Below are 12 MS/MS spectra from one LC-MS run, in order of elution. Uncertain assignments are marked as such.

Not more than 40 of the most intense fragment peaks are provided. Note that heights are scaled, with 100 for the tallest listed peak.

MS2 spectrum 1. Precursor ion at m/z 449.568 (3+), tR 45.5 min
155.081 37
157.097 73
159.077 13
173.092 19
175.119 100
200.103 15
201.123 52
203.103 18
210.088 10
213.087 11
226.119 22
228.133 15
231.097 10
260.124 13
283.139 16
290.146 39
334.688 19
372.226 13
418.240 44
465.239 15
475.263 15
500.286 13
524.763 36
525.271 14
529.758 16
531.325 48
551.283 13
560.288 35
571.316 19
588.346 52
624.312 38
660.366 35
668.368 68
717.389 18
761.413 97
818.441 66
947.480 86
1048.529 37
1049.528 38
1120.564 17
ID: VGAATE[+57.0215]TELKDR
Match probability: 40%
Alternative assignments: VGAATETELK[+57.0215]DR [15%]; VGAATETE[+57.0215]LKDR [15%]
Positional isomers that this scan does not fully resolve.
Assignments for the leading candidate: y1 (175.119), y6 (761.413), y7 (947.480), b2 (157.097), y4 (531.325), y3 (418.240), y2 (290.146), y8 isotope (1049.528), y11++ (624.312), internal AT-H2O (155.081), y8 (1048.529), y8++ (524.763), y5 (660.366), y9++ (560.288), internal AT (173.092), internal TE-CO (203.103), b3 (228.133), y7-H2O++ (465.239), internal GAA (200.103), y9-H2O++ (551.283), internal TE-H2O (213.087), internal TE (231.097)

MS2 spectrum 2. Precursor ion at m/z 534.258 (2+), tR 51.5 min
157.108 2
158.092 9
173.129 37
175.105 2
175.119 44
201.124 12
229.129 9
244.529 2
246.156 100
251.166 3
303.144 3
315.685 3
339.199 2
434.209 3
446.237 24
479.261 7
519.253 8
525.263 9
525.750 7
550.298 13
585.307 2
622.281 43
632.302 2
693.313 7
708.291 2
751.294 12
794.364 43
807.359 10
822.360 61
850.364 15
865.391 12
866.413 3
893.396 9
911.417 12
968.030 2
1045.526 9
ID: SIVNADAEAR, carrying a sodium ion in place of a proton (+21.982 Da) at an undetermined site
Match probability: 90%
Alternative assignments: none in contention
Assignments: y2 (246.156), b8 (822.360), y1 (175.119), a8 (794.364), b6 (622.281), a2 (173.129), y4 (446.237), y8-NH3 (850.364), b2 (201.124), y7-NH3 (751.294), b9 (893.396), y2-NH3 (229.129), y1-NH3 (158.092), b7 (693.313), precursor-NH3++ (525.750), y1-H2O (157.108)

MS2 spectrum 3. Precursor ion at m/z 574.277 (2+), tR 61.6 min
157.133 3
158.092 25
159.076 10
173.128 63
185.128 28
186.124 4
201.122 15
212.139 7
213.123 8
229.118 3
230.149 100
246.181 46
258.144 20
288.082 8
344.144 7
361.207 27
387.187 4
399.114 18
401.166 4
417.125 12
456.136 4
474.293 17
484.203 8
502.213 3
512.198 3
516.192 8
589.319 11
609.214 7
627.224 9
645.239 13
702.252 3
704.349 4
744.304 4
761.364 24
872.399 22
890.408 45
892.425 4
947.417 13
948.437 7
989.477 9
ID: [+57.0215]-TVEGDDIDVK
Match probability: 85%
Alternative assignments: none in contention
Backbone bonds with an ion: 8 of 9
Order taken from the database: V9-K10
Assignments: a2 (230.149), y2 (246.181), y8 (890.408), y3 (361.207), y7 (761.364), y8-H2O (872.399), b2 (258.144), y4 (474.293), internal VE-CO (201.122), internal EGDD (417.125), y5 (589.319), b1 (159.076), y9 (989.477), internal GDD (288.082), internal DDI (344.144), y6 (704.349), b3 (387.187), internal VEGD (401.166), internal VE (229.118)

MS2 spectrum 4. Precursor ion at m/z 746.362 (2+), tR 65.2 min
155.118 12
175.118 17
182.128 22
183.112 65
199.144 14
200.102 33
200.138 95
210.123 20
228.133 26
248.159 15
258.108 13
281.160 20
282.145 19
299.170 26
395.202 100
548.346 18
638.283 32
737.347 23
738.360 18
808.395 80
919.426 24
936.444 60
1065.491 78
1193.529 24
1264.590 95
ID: QVAQEQGLQN[+0.9840]GYR
Match probability: 98%
Alternative assignments: none in contention
Backbone bonds with an ion: 8 of 12
Order taken from the database: Q1-V2, G7-L8, Q9-N10, G11-Y12
Assignments: y3 (395.202), y11 (1264.590), a2 (200.138), y7 (808.395), y9 (1065.491), y8 (936.444), internal AQ (200.102), y5 (638.283), b2 (228.133), b3 (299.170), y8-NH3 (919.426), precursor-H2O++ (737.347), b3-H2O (281.160), b2-H2O (210.123), b3-NH3 (282.145), y1 (175.118), internal QE (258.108)

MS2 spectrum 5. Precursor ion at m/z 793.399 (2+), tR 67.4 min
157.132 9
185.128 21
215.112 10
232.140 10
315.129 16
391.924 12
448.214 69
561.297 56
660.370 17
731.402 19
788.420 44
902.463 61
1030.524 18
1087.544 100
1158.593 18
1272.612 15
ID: IAENAGQNGAVISE[+57.0215]R
Match probability: 45%
Alternative assignments: none in contention
Assignments: y10 (1087.544), y3 (448.214), y8 (902.463), y4 (561.297), y7 (788.420), b2 (185.128), y6 (731.402), y9 (1030.524), y5 (660.370), internal AEN (315.129), a2 (157.132)

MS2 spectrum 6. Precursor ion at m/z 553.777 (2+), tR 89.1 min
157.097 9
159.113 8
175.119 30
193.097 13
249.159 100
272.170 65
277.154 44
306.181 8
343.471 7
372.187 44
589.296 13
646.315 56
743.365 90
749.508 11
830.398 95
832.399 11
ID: YLSPGE[+57.0215]LDR
Match probability: 40%
Alternative assignments: YLSPGELD[+57.0215]R [30%]
Positional isomers that this scan does not fully resolve.
Assignments for the leading candidate: a2 (249.159), y7 (830.398), y6 (743.365), y5 (646.315), b2 (277.154), y6++ (372.187), y1 (175.119), y4 (589.296)

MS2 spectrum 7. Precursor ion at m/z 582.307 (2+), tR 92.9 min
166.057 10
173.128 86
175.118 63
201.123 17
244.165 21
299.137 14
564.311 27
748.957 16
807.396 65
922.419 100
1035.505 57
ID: KLDGE[+57.0215]LFER
Match probability: 70%
Alternative assignments: none in contention
Assignments: y7 (922.419), y6 (807.396), y1 (175.118), y8 (1035.505), y4 (564.311)

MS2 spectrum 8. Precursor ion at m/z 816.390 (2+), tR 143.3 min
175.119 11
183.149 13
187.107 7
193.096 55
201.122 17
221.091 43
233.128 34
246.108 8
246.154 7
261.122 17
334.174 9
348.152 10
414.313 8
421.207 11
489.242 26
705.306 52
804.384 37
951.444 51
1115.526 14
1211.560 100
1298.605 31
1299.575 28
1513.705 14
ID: GYLSPYFVTDQE[+57.0215]R
Match probability: 70%
Alternative assignments: none in contention
Assignments: y9 (1211.560), a2 (193.096), y5 (705.306), y7 (951.444), b2 (221.091), y6 (804.384), internal PY-CO (233.128), y10 (1298.605), y3 (489.242), internal PY (261.122), internal LS (201.122), y1 (175.119), b4 (421.207), internal SPY (348.152), b3 (334.174)

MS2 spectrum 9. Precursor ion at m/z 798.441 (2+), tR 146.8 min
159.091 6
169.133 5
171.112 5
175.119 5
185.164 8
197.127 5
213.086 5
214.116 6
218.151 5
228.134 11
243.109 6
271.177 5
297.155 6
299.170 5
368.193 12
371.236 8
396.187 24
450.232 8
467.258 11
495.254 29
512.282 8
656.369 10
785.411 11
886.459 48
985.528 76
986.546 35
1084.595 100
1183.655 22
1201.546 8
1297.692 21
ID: GLGANVIVTE[+57.0215]VDPVR
Match probability: 40%
Alternative assignments: GLGANVIVTEVD[+57.0215]PVR [30%]
Positional isomers that this scan does not fully resolve.
Assignments for the leading candidate: y9 (1084.595), b6-NH3 (495.254), b5-NH3 (396.187), y10 (1183.655), y11 (1297.692), b3 (228.134), b6 (512.282), y3 (371.236), internal GAN (243.109), internal NV (214.116), y1 (175.119), b4 (299.170), a4 (271.177), b2 (171.112), internal DP (213.086), internal PV (197.127), internal PV-CO (169.133)

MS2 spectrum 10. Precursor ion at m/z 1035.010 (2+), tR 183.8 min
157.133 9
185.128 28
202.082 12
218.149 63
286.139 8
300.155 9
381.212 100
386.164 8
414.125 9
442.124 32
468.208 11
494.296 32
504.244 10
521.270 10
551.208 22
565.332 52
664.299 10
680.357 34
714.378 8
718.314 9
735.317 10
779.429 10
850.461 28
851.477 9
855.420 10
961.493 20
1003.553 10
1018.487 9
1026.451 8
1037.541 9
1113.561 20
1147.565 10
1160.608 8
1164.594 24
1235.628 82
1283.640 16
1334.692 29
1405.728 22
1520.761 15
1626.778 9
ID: LASNYDAVAQE[+57.0215]AVDAIYAK
Match probability: 70%
Alternative assignments: none in contention
Assignments: y3 (381.212), y11 (1235.628), y2 (218.149), y5 (565.332), y6 (680.357), y4 (494.296), y12 (1334.692), y8 (850.461), b2 (185.128), y10 (1164.594), y13 (1405.728), y14 (1520.761), internal SN (202.082), y7 (779.429), b6 (664.299), y10-NH3 (1147.565), internal DAI (300.155), a2 (157.133), internal DAV (286.139), internal AQE[+57.0215] (386.164)

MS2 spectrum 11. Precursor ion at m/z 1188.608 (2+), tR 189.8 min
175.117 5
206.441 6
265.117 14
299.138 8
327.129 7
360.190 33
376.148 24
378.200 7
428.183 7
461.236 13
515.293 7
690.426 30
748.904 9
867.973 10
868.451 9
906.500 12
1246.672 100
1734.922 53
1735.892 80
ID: LTYYTPDYIPKDTDLLAAFR
Match probability: 90%
Alternative assignments: none in contention
Backbone bonds with an ion: 5 of 19
Order taken from the database: L1-Y3, Y4-I9, P10-D12, T13-D14, L15-F19
Assignments: y11 (1246.672), b3-H2O (360.190), y6 (690.426), internal PDY (376.148), internal TY (265.117), y8 (906.500), internal YY-CO (299.138), internal TYY (428.183), b3 (378.200), internal YY (327.129), y1 (175.117)

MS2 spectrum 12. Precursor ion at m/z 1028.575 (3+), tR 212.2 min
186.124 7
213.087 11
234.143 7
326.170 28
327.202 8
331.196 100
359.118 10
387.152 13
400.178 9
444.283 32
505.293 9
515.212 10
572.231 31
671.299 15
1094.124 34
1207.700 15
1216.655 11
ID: [+57.0215]-VDDANVIIPDILASNGVIHVIDSVIIPSK
Match probability: 35%
Alternative assignments: none in contention
Assignments: y3 (331.196), y21++ (1094.124), y4 (444.283), b5 (572.231), internal IPD (326.170), y11 (1207.700), b6 (671.299), b3 (387.152), internal PD (213.087), internal NVI (327.202), y2 (234.143)

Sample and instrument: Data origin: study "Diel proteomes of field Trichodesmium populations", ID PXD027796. Field populations of the nitrogen-fixing cyanobacterium Trichodesmium were sampled over a diel cycle in the subtropical Atlantic to follow day-night oscillations of the proteome. Colonies were collected in biological triplicate at several time points, and the study asks how photosynthesis and nitrogen fixation can occur together during the day. Sample details: organism: Trichodesmium; material: colonies of mixed morphology; setting: open ocean surface, subtropical Atlantic; extract: SDS protein extract, tryptic digest. Enzyme: trypsin. Instrument of acquisition: Q Exactive HF.